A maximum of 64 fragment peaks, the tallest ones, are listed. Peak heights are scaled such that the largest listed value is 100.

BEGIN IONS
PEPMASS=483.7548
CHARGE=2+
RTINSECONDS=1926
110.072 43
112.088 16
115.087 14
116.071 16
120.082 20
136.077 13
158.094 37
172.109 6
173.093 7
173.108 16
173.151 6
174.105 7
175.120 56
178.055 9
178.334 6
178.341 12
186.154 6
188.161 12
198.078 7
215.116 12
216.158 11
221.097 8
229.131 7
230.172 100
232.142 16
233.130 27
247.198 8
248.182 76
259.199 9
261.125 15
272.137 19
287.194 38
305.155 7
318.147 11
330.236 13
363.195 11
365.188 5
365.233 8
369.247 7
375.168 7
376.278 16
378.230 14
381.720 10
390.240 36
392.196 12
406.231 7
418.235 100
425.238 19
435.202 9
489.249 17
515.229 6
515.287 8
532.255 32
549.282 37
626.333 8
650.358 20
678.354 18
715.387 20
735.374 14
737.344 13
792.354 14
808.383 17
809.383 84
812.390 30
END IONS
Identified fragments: y1+ 175.120, y2+ 232.142, y5+ 549.282, b1+ 287.194, b2+ 418.235, b3+ 515.287, b4+ 678.354, b5+ 735.374, y1-NH3+ 158.094, y2-NH3+ 215.116, y3-NH3+ 272.137, y4-NH3+ 435.202, y5-NH3+ 532.255, a1+ 259.199, a2+ 390.240, a4+ 650.358, internal PYG 318.147, internal PYGG 375.168, R-NH3 immonium 112.088, Y immonium 136.077, tag ion 230.172
Top candidate: [TMT6plex]-GMPYGGR (confident)
PTMs: a TMT 6/10/11-plex tag on the N-terminus; Calculated monoisotopic mass: 965.4956 Da; Error: -0.5 ppm; Bonds covered: 6 of 6; Neutral mass: 965.495 Da; Residues the ladder does not order: none

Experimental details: The study covers Homo sapiens and Rattus norvegicus. Enzyme: trypsin. Run on Orbitrap Fusion Lumos, fragmented with HCD.